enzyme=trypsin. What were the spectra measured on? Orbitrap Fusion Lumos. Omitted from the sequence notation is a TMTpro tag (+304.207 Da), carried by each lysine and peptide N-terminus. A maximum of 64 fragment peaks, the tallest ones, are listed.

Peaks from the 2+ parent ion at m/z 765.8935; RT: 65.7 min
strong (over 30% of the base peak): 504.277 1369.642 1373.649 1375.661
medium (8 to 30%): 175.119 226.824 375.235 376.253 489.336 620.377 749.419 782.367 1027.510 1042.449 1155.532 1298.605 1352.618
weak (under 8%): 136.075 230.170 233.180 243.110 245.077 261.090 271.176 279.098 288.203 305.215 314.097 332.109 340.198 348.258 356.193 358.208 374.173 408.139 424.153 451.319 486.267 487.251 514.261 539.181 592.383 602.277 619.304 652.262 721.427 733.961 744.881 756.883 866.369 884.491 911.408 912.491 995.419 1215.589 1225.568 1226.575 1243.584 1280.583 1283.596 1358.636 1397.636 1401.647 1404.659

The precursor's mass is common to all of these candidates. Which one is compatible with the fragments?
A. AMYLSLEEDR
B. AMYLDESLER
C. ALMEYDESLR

Best fit: C
Match counts for b and y ions: 3 for A, 5 for B and 15 for C.

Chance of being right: 0.99
Peak labels:
- y1, 175.119
- y2, 288.203
- y3, 375.235
- y4, 504.277
- y5, 619.304
- y6, 782.367
- y7, 911.408
- y8, 1042.449
- y9, 1155.532
- b1, 376.253
- b2, 489.336
- b3, 620.377
- b4, 749.419
- b6, 1027.510
- b8, 1243.584
- y2-NH3, 271.176
- y3-NH3, 358.208
- y4-H2O, 486.267
- y4-NH3, 487.251
- y5-NH3, 602.277
- b8-H2O, 1225.568
- a1, 348.258
- a3, 592.383
- a4, 721.427
- a8, 1215.589
- prec-H2O++, 756.883
- internal DE, 245.077
- internal ME, 261.090
- internal YD, 279.098
- internal DES-H2O, 314.097
- internal DES, 332.109
- internal LME, 374.173
- internal EYD, 408.139
- internal MEY, 424.153
- internal MEYD, 539.181
- imm(Y), 136.075
- cleaved tag, 305.215